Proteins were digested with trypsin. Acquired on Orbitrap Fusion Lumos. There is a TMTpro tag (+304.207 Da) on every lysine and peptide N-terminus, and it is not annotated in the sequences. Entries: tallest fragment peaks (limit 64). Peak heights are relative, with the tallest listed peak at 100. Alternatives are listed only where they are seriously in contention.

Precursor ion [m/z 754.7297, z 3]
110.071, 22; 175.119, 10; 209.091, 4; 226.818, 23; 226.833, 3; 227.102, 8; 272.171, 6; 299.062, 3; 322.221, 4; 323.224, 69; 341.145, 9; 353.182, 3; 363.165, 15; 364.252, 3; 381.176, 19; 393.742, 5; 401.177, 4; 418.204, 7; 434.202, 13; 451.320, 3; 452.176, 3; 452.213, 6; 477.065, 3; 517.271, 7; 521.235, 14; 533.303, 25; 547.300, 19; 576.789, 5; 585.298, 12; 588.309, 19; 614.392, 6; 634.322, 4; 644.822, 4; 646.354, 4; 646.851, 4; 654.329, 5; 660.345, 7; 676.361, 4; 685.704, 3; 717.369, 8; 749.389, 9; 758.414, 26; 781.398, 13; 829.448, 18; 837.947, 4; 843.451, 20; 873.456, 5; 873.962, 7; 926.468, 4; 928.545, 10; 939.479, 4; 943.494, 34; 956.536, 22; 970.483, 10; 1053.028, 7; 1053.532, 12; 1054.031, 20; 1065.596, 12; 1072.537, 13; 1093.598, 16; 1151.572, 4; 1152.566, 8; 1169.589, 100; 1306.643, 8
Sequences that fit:
- Q[Ammonia-loss]PATASLHPENAGIAVNER | leaning, 65%
- something else | doubtful, 35%
Marked peaks: imm H at 110.071 | y1 at 175.119 | PE-H2O internal at 209.091 | PE internal at 227.102 | PEN internal at 341.145 | y3-NH3 at 401.177 | y3 at 418.204 | y4 at 517.271 | b8 2+ at 547.300 | y11-NH3 2+ at 576.789 | y11 2+ at 585.298 | y5 at 588.309 | y12-H2O 2+ at 644.822 | b10 2+ at 660.345 | b11 2+ at 717.369 | y7 at 758.414 | b13 2+ at 781.398 | y8 at 829.448 | b14 2+ at 837.947 | b6 at 843.451 | b15 2+ at 873.456 | b15 2+ 13C at 873.962 | y9-NH3 at 926.468 | a7 at 928.545 | y9 at 943.494 | b7 at 956.536 | a8 at 1065.596 | y10 at 1072.537 | b8 at 1093.598 | y11-H2O at 1151.572 | y11-NH3 at 1152.566 | y11 at 1169.589 | y12 at 1306.643